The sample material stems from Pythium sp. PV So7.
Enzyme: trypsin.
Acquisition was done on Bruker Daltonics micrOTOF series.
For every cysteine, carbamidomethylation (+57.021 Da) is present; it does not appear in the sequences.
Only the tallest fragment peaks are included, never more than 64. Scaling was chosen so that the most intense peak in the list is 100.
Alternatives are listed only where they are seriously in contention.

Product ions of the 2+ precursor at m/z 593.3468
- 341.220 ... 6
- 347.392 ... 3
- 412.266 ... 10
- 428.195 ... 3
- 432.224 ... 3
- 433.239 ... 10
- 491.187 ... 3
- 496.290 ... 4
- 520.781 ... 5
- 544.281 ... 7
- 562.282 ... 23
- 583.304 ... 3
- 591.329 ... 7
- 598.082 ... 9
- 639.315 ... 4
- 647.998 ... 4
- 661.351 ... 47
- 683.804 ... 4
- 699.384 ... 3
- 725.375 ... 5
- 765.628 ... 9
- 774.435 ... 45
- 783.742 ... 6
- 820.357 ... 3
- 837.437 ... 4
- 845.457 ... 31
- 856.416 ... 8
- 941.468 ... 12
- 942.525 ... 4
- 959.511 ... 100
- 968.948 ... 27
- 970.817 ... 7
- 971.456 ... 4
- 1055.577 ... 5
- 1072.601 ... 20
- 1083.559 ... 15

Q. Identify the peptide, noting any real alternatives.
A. ILNALVEQASK 99%

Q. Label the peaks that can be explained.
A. 433.239 = y4+, 562.282 = y5+, 661.351 = y6+, 774.435 = y7+, 959.511 = y9+, 1072.601 = y10+, 341.220 = b3+, 1055.577 = y10-NH3+

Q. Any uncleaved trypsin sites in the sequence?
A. No missed sites.

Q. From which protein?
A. Ornithine aminotransferase (P43SY_003138, A0AAD5LEA6, Pythium insidiosum), residues 95 to 105.

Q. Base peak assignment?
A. The ion y9+ accounts for m/z 959.511: the last 9 residues (NALVEQASK), charge 1+.